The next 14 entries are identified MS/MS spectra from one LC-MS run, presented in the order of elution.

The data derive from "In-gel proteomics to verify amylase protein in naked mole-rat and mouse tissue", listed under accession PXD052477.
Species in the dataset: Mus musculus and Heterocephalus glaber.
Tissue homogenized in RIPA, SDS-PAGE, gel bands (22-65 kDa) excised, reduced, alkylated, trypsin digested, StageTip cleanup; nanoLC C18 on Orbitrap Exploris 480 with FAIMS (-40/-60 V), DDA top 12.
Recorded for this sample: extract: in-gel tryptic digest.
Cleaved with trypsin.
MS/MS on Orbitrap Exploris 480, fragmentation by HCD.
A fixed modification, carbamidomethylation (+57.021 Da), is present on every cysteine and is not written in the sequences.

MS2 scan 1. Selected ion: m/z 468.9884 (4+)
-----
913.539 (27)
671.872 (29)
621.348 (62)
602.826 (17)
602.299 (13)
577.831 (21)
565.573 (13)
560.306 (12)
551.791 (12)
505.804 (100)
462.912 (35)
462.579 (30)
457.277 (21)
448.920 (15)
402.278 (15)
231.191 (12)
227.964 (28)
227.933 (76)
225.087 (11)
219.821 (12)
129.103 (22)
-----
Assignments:
- 560.31: y6+
- 457.28: y9++
- 505.80: y10++
- 577.83: y12++
- 621.35: y13++
- 671.87: y14++
- 129.10: y1-H2O+
Proposed peptide: ANEDTTSGSPPKKSTAGPK
Confidence in the match: probable
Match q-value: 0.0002; Order not fixed by the main ion series: A1-T5, G8-S9, P11-K13, S14-K19

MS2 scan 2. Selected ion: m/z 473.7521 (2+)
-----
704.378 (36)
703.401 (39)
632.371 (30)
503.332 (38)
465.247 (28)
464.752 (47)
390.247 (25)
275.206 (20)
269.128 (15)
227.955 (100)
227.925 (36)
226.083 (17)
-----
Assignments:
- 390.25: y3+
- 503.33: y4+
- 632.37: y5+
- 703.40: y6+
- 226.08: b2-H2O+
- 464.75: prec-H2O++
- 465.25: prec-NH3++
Proposed peptide: ENAELSRK
Confidence in the match: secure
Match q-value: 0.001; Order not fixed by the main ion series: E1-N2, S6-K8

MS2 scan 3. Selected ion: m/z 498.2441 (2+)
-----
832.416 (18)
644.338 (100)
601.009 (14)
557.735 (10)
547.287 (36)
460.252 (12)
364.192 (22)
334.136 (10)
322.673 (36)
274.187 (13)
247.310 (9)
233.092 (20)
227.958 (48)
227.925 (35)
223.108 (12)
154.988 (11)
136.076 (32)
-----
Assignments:
- 274.19: y2+
- 460.25: y4+
- 547.29: y5+
- 644.34: y6+
- 322.67: y6++
- 832.42: y8+
- 364.19: y7-H2O++
- 233.09: b2-H2O+
- 334.14: b3-H2O+
- 223.11: a2+
- 136.08: imm Y
Proposed peptide: YSTPSGEVR
Confidence in the match: secure
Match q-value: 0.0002; Order not fixed by the main ion series: S2-T3, G6-E7, V8-R9

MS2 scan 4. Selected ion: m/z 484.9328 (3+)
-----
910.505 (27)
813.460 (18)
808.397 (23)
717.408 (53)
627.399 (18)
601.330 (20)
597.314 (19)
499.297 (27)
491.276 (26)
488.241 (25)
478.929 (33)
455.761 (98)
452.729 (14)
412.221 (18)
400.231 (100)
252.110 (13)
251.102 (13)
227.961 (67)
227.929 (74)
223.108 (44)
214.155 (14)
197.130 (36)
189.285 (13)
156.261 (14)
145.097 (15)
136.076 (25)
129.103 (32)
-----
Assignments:
- 400.23: y4+
- 499.30: y5+
- 627.40: y6+
- 813.46: y8+
- 910.51: y9+
- 455.76: y9++
- 491.28: y10++
- 597.31: y12-H2O++
- 808.40: b8-H2O+
- 214.16: a2+
- 478.93: prec-H2O+++
- 197.13: internal VP
- 412.22: internal PGEK
Proposed peptide: QLETAPGEKVPAGR
Confidence in the match: probable
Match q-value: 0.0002; Order not fixed by the main ion series: Q1-T4, G7-E8, P11-R14

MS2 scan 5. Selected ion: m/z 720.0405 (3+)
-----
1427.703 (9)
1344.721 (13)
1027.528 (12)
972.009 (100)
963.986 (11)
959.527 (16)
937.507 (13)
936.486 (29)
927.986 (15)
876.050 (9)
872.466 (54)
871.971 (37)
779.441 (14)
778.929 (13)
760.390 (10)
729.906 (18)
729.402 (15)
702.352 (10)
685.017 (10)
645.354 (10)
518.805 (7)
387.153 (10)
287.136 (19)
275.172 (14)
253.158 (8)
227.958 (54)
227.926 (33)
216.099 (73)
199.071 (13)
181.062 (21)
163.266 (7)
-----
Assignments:
- 275.17: y2+
- 645.35: y5+
- 760.39: y6+
- 959.53: y8+
- 1344.72: y11+
- 729.40: y12++
- 778.93: y13++
- 871.97: y15++
- 936.49: y16++
- 972.01: y17++
- 216.10: b2+
- 287.14: b3+
- 927.99: y16-NH3++
- 1027.53: y18-NH3++
- 199.07: b2-NH3+
- 387.15: internal AEGE
- 729.91: y12++ M+1
- 872.47: y15++ M+1
Proposed peptide: SQAEGEVLEQKAKDEQLQK
Confidence in the match: secure
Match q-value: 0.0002; Order not fixed by the main ion series: S1-Q2, G5-E6, E9-K11, A12-K13, E15-L17, Q18-K19

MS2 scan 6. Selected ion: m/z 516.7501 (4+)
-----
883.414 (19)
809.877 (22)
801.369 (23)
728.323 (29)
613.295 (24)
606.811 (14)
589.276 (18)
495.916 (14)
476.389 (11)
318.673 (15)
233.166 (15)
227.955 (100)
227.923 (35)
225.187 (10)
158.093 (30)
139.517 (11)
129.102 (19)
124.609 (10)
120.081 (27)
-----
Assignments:
- 613.30: y5+
- 728.32: y6+
- 809.88: y13++
- 883.41: y14++
- 589.28: y14+++
- 801.37: y13-NH3++
- 158.09: a2+
- 120.08: imm F
Proposed peptide: NALFDYQKNNKDSSTYR
Confidence in the match: probable
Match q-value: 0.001; Order not fixed by the main ion series: N1-L3, D5-K11, S13-R17

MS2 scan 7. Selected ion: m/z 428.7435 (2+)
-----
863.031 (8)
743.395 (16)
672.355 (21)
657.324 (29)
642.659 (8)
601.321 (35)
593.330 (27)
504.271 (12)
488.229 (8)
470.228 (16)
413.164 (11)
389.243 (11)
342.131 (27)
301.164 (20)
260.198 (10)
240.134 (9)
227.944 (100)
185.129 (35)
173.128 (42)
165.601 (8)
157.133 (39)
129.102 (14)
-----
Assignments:
- 260.20: y2+
- 389.24: y3+
- 504.27: y4+
- 601.32: y5+
- 301.16: y5++
- 672.36: y6+
- 743.40: y7+
- 185.13: b2+
- 157.13: a2+
- 240.13: internal AAP
- 342.13: internal PDE
- 470.23: internal PDEK
Proposed peptide: LAAPDEKI
Confidence in the match: secure
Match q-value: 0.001; Order not fixed by the main ion series: K7-I8

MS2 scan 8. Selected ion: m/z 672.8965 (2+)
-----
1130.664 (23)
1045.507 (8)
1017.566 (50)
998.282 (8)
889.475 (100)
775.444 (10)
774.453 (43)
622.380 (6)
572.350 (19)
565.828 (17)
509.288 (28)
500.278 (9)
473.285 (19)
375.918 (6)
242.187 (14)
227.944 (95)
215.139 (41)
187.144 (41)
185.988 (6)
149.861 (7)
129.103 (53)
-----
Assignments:
- 473.29: y5+
- 572.35: y6+
- 774.45: y8+
- 889.48: y9+
- 1017.57: y10+
- 509.29: y10++
- 1130.66: y11+
- 565.83: y11++
- 622.38: y12++
- 215.14: b2+
- 500.28: y10-H2O++
- 187.14: a2+
- 242.19: internal LK
Proposed peptide: TLLKDTTVAGLGR
Confidence in the match: secure
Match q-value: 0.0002; Species: Heterocephalus glaber; Order not fixed by the main ion series: A9-R13

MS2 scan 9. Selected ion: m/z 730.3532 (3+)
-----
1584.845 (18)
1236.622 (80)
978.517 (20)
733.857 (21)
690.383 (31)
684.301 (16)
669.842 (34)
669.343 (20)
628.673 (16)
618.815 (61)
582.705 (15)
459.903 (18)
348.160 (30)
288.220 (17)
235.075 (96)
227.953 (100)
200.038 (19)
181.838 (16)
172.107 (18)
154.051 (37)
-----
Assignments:
- 690.38: y6+
- 1236.62: y11+
- 618.82: y11++
- 669.34: y12++
- 733.86: y13++
- 235.08: b2+
- 348.16: b3+
Proposed peptide: SM(+15.99)LEFVETPSYQASKEAQK
Confidence in the match: probable
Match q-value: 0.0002; Order not fixed by the main ion series: S1-M2, E4-V6, P9-A13, S14-K19

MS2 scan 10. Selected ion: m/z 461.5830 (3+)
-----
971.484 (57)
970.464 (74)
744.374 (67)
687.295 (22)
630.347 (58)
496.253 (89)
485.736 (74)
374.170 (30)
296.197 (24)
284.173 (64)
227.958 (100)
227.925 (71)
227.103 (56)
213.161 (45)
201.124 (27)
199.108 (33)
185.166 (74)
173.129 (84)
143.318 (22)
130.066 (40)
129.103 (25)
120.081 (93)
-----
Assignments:
- 284.17: y2+
- 496.25: y4+
- 744.37: y6+
- 970.46: y8+
- 485.74: y8++
- 213.16: b2+
- 129.10: y1-H2O+
- 296.20: b3-H2O+
- 185.17: a2+
- 173.13: internal VT-CO
- 199.11: internal TP
- 201.12: internal VT
- 227.10: internal PE
- 374.17: internal PEF
- 120.08: imm F
Proposed peptide: IVTVPEFTPDHK
Confidence in the match: probable
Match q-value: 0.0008; Order not fixed by the main ion series: I1-V2, T3-V4, P5-E6, F7-T8, P9-D10, H11-K12

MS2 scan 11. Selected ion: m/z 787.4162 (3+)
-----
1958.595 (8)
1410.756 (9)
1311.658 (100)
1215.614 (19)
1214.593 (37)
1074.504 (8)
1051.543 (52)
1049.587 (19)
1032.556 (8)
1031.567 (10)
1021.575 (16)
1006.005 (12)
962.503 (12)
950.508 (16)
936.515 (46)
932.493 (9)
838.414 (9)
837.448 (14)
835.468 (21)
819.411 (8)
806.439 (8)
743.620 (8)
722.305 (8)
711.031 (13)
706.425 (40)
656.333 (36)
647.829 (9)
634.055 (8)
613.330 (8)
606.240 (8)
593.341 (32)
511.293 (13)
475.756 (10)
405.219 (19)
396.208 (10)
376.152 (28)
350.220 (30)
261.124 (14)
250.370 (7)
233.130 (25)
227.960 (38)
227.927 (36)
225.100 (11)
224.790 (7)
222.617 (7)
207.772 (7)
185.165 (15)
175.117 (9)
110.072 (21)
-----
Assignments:
- 175.12: y1+
- 593.34: y5+
- 706.43: y6+
- 835.47: y7+
- 936.52: y8+
- 1051.54: y9+
- 1214.59: y10+
- 1311.66: y11+
- 656.33: y11++
- 962.50: y18++
- 1006.01: y19++
- 350.22: b3+
- 950.51: b10+
- 475.76: b10++
- 1049.59: b11+
- 932.49: b10-H2O+
- 1031.57: b11-H2O+
- 1032.56: b11-NH3+
- 185.17: a2+
- 1021.58: a11+
- 225.10: internal HS
- 233.13: internal PY-CO
- 261.12: internal PY
- 376.15: internal PYD
- 606.24: internal PYDTE
- 110.07: imm H
Proposed peptide: LVHSGPSKGSVPYDTELSFALR
Confidence in the match: secure
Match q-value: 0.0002; Species: Heterocephalus glaber; Order not fixed by the main ion series: L1-H3, G5-S10, S18-L21

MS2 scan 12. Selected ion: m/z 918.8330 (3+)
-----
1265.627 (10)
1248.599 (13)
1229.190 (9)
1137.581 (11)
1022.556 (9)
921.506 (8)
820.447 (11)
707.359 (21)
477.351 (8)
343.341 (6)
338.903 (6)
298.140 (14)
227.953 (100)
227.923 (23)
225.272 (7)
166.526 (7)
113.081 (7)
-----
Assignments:
- 707.36: y7+
- 820.45: y8+
- 921.51: y9+
- 1022.56: y10+
- 1137.58: y11+
- 1265.63: y12+
- 1229.19: y24++
- 298.14: b3+
- 1248.60: y12-NH3+
Proposed peptide: APEPISSKPVIVTGLQDTTISSDSIAK
Confidence in the match: probable
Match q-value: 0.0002; Order not fixed by the main ion series: A1-E3, P4-L15, S21-K27

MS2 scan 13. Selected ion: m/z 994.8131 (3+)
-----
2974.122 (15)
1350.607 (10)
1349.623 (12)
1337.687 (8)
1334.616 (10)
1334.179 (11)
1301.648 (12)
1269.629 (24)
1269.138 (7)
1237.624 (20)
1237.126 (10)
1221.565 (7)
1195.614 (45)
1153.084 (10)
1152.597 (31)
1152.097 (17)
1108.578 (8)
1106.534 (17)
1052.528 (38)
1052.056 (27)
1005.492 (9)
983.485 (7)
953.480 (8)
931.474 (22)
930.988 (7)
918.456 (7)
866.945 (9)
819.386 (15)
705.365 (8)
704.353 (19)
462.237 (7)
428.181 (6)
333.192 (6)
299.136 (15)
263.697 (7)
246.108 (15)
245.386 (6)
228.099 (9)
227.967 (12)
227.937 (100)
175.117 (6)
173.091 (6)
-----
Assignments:
- 175.12: y1+
- 333.19: y3+
- 462.24: y4+
- 704.35: y6+
- 819.39: y7+
- 918.46: y8+
- 1005.49: y9+
- 1106.53: y10+
- 1221.57: y11+
- 1349.62: y13+
- 1108.58: y20++
- 1152.10: y21++
- 1195.61: y22++
- 1269.14: y23++
- 246.11: b3+
- 1237.13: y23-CH4SO++
- 228.10: b3-H2O+
- 299.14: b4-H2O+
- 428.18: b5-H2O+
- 1152.60: y21++ M+1
- 1237.62: y23-CH4SO++ M+1
Proposed peptide: SGTAEM(+15.99)SSILEERILGADTSVDLEETGR
Confidence in the match: secure
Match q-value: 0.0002; Species: Heterocephalus glaber; Order not fixed by the main ion series: S1-T3, A4-E5, I9-L15, G16-A17, L23-E24, T26-G27

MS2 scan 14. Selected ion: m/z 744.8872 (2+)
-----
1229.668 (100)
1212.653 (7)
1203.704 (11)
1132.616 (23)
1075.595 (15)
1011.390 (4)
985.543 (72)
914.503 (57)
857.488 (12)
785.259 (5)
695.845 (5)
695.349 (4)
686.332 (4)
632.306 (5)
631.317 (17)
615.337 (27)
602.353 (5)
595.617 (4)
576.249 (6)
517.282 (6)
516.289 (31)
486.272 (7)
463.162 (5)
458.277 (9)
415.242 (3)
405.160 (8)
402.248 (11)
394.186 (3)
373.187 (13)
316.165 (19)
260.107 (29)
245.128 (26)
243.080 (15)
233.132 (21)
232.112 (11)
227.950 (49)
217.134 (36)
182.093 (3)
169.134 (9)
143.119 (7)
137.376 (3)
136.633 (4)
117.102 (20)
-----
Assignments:
- 402.25: y4+
- 516.29: y5+
- 631.32: y6+
- 857.49: y8+
- 914.50: y9+
- 985.54: y10+
- 1132.62: y11+
- 1229.67: y12+
- 615.34: y12++
- 695.35: y13++
- 260.11: b2+
- 1212.65: y12-NH3+
- 232.11: a2+
- 217.13: internal PF-CO
- 245.13: internal PF
- 316.17: internal PFA
- 373.19: internal PFAG
- 405.16: internal CPF
- 486.27: internal PFAGI
- 695.85: y13++ M+1
Proposed peptide: VCPFAGILDNGAVR
Confidence in the match: secure
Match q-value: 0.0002; Order not fixed by the main ion series: G11-R14